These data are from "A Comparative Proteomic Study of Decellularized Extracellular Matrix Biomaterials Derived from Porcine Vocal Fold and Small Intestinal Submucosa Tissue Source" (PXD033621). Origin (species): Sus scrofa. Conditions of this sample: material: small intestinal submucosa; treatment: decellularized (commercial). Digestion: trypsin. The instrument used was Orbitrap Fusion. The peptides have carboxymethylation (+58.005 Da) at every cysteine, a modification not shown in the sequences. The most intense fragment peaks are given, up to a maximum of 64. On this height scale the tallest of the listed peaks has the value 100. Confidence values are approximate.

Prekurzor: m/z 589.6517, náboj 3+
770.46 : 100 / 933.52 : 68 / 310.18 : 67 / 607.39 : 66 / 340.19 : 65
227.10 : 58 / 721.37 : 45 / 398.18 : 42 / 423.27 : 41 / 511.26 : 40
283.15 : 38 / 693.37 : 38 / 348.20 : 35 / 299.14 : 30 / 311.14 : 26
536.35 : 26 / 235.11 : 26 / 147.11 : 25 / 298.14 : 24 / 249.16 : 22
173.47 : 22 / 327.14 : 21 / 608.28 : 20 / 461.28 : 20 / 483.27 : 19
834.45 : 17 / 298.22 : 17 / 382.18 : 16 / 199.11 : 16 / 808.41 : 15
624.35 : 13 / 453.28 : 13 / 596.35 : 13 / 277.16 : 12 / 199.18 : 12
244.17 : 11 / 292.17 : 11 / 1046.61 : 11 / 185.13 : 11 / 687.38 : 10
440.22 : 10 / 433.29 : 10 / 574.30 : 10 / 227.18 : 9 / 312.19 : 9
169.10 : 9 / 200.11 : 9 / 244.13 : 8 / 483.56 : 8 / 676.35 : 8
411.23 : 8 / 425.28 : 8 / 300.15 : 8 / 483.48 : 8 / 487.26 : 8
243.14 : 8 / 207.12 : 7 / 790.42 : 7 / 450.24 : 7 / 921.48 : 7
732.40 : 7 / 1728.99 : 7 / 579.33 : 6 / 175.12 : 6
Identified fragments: {"y1": 147.11, "y2": 310.18, "y3": 423.27, "y4": 536.35, "y5": 607.39, "y6": 770.46, "y7": 933.52, "y8": 1046.61, "b2": 311.14, "b3": 382.18, "b5": 608.28, "b6": 721.37, "b7": 834.45, "y2-18": 292.17, "a2": 283.15, "a6": 693.37, "internal-AP": 169.10, "internal-AI": 185.13, "internal-PE-28": 199.11, "internal-LL-28": 199.18, "internal-YA-28": 207.12, "internal-PE": 227.10, "internal-LL": 227.18, "internal-YA": 235.11, "internal-EL": 243.14, "internal-LY-28": 249.16, "internal-LY": 277.16, "internal-APE": 298.14, "internal-AII": 298.22, "internal-YY-28": 299.14, "internal-YY": 327.14, "internal-PEL": 340.19, "internal-YAI": 348.20, "internal-YYA": 398.18, "internal-APEL": 411.23, "internal-LYY": 440.22, "internal-PELL": 453.28, "internal-YAII": 461.28, "internal-LYYA": 511.26}
Peptide candidates:
1. FYAPELLYYAIIYK (99%)
Chemical formula: C91H127N15O21
Theoretical neutral mass: 1765.9331 Da
Precursor error: +0.1 ppm
Bonds covered: 11 of 13
Specificity: one end was not made by the enzyme
Order not fixed by the main ion series: F1-Y2, P4-E5